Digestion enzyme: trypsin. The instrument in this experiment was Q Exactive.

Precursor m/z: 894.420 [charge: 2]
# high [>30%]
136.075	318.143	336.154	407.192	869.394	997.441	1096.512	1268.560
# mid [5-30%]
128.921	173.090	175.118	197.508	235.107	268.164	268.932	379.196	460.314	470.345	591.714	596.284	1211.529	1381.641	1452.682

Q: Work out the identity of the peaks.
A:
175.12 → y(1)+ +R
869.39 → y(7)+
997.44 → y(8)+ +Q
1096.51 → y(9)+ +V
1211.53 → y(10)+ +D
1268.56 → y(11)+ +G
1381.64 → y(12)+ +I
1452.68 → y(13)+ +A
173.09 → b(2)+ +AT
336.15 → b(3)+ +Y
407.19 → b(4)+ +A
318.14 → b(3)-H2O+
379.20 → a(4)+
235.11 → int YA
136.08 → immonium Y

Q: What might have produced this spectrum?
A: ATYAIGDVQGC[Carbamidomethyl]YSNLR
Posterior probability: 0.99
Competing matches: none

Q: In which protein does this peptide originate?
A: bis(5'-nucleosyl)-tetraphosphatase (symmetrical) (apaH, A0A0K2G916), residues 2 to 17.

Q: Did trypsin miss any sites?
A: No.

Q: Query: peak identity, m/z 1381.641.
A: Ion: y(12)+. m/z: 1381.641. Corresponds to the last 12 residues (IGDVQGCYSNLR), charge 1+.

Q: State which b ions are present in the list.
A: b2, b3 and b4.